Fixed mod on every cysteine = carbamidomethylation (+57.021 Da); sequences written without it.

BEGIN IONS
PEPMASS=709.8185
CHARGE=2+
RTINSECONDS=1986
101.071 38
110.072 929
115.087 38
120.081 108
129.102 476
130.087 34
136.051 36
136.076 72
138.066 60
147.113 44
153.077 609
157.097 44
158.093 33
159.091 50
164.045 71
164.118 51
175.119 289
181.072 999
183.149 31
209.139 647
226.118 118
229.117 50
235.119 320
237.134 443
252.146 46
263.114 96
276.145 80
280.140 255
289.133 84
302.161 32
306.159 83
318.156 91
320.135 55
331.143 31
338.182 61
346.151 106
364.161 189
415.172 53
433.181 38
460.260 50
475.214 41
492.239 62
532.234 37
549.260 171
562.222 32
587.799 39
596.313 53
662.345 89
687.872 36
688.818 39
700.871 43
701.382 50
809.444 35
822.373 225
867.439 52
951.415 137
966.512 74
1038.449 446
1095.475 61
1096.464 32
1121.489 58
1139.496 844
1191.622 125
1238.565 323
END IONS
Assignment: [Carbamyl]-HVTSECLGWMR (confident, 99%)
PTMs: carbamylation on the N-terminus | Theoretical neutral mass: 1417.6231 Da | Mass error: -0.5 ppm | Explained intensity: 59% | Organism: Homo sapiens | Measured neutral mass: 1417.622 Da | Order not shown by the fragments: none
Annotated peaks:
110.072,imm H
153.077,a1
158.093,y1-NH3
159.091,imm W
175.119,y1
181.072,b1
252.146,a2
280.140,b2
289.133,y2-NH3
306.159,y2
331.143,internal CLG
475.214,y3-NH3
492.239,y3
532.234,y4-NH3
549.260,y4
662.345,y5
822.373,y6
951.415,y7
1038.449,y8
1095.475,b9-H2O
1121.489,y9-H2O
1139.496,y9
1238.565,y10

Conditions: The sample derives from Homo sapiens. Experimental condition: material: lung tissue; clinical group: lung squamous cell carcinoma tumor; method: label-free LC-MS/MS, Q Exactive, basic reversed-phase fractionation; fraction: bRPLC fraction 06. Proteins were subjected to digestion with trypsin. The technique used to fragment the peptides was HCD.